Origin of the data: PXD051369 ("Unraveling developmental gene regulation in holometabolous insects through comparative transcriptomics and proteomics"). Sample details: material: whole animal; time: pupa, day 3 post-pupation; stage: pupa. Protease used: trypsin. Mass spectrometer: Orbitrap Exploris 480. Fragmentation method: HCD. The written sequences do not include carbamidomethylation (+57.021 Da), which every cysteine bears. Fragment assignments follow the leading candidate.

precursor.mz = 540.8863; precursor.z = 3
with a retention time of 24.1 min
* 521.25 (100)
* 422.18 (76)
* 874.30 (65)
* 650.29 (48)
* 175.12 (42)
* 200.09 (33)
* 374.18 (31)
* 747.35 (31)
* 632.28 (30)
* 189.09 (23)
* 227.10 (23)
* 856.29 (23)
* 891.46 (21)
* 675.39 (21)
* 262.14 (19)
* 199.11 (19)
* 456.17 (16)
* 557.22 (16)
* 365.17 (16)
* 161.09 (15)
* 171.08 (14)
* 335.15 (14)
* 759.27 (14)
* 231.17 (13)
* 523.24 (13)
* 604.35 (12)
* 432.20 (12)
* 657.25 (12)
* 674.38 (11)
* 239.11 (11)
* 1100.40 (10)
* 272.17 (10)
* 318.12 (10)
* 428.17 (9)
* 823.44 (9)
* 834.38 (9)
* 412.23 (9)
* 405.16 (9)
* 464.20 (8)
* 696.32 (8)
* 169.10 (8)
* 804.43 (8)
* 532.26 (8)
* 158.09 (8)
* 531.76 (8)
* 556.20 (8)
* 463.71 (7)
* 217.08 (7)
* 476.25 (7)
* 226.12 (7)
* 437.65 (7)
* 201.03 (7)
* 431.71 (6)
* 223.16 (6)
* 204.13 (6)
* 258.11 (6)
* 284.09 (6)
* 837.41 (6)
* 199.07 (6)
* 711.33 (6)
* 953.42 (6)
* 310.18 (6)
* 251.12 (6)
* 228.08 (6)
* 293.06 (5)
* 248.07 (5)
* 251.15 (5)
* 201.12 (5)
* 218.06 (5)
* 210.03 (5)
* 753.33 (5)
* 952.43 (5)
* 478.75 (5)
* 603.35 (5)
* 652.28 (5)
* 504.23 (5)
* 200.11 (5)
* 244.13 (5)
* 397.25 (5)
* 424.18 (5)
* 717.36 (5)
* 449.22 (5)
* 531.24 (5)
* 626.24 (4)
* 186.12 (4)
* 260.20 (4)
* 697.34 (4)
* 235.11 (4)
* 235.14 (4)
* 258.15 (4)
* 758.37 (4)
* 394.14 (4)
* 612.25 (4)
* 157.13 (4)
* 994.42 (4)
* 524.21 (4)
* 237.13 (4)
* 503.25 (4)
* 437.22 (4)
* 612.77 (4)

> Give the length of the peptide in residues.
The peptide has 14 residues.

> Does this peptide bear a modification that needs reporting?
Nope.

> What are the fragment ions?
{"y1": 175.12, "y2": 335.15, "y3": 422.18, "y4": 521.25, "y5": 650.29, "y6": 747.35, "y6²⁺": 374.18, "b2": 218.06, "b4": 456.17, "b5": 557.22, "b7": 759.27, "b8": 874.30, "b8²⁺": 437.65, "b10": 1100.40, "y1-NH3": 158.09, "y2-NH3": 318.12, "y3-NH3": 405.16, "y4-H2O": 503.25, "y4-NH3": 504.23, "y5-H2O": 632.28, "y6-H2O²⁺": 365.17, "y9-NH3²⁺": 524.21, "b6-H2O": 626.24, "b8-H2O": 856.29, "a4": 428.17, "internal-TS-CO": 161.09, "internal-TS-H2O": 171.08, "internal-TS": 189.09, "internal-PE-CO": 199.11, "internal-PE": 227.10, "internal-TH": 239.11, "internal-SC": 248.07}

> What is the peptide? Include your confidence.
GCTHTSDDPEVSCR
Conf.: very high, 99%